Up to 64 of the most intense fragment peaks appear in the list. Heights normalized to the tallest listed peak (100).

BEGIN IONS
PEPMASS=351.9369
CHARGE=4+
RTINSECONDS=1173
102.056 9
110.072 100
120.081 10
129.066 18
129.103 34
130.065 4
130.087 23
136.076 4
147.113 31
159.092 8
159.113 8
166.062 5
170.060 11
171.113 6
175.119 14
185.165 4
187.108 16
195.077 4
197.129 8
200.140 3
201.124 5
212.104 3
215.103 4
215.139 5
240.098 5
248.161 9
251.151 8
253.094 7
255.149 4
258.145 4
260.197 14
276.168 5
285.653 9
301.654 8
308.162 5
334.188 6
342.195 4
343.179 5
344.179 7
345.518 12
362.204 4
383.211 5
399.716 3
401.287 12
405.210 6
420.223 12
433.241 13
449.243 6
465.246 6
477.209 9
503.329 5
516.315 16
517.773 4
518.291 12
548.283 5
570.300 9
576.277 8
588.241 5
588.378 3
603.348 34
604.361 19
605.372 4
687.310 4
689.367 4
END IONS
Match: EQLHDVLHANTK
Probability: 99%
Elemental formula: C60H97N19O20
Monoisotopic mass: 1403.7157 Da
Precursor error: +2.0 ppm
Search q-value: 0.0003
Precursor neutral mass: 1403.718 Da
Fragment matches: a1 = 102.056, H immonium = 110.072, y1-H2O = 129.103, y1-NH3 = 130.087, y1 = 147.113, b2-H2O = 240.098, y2 = 248.161, y5^2 = 285.653, y6^2 = 342.195, y9^3 = 345.518, y3 = 362.204, y10^3 = 383.211, y4 = 433.241, y8^2 = 449.243, int. LHDV = 465.246, y9^2 = 517.773, y5 = 570.300

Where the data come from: The digest was prepared with trypsin. Tandem mass spectra were obtained by HCD.